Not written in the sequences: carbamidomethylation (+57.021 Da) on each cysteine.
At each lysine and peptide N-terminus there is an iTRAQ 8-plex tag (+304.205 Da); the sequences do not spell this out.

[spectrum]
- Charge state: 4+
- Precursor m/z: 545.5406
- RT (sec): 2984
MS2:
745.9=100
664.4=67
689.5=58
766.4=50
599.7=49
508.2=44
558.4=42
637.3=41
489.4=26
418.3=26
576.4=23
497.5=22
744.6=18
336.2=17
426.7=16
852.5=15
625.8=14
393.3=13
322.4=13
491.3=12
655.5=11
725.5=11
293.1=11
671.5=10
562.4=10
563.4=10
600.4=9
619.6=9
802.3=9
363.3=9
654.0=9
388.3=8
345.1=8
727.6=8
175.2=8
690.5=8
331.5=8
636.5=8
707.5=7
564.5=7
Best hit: LASIYEKEEDW(diox)R
Confidence: high, 90%
Other possibilities: -
PTMs: dioxidation on W11
Calculated mass: 2178.1418 Da
Mass error: -3.9 ppm
Bond coverage: 11 of 11
Source protein: COP9 signalosome complex subunit 4 (Cops4, Q68FS2)
Location: 110-121
Residues the ladder does not order: none
Fragment matches: {"175.2": "y1", "393.3": "y2", "418.3": "b1", "489.4": "b2", "491.3": "b6²⁺", "508.2": "y3", "558.4": "b3-H2O", "576.4": "b3", "599.7": "y6²⁺", "637.3": "y4", "655.5": "y7-H2O²⁺", "664.4": "y7²⁺", "671.5": "b4-H2O", "689.5": "b4", "690.5": "b4 iso1", "707.5": "b7²⁺", "745.9": "y8²⁺", "766.4": "y5", "802.3": "y9²⁺", "852.5": "b5"}

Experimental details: The sample was obtained from Rattus rattus. Recorded for this sample: material: INS-1E insulinoma cells; strain: INS-1E. Digestion of the proteins employed trypsin. Setup: LTQ Orbitrap Velos, CID. The fragment scans are low resolution (about ±0.5 m/z).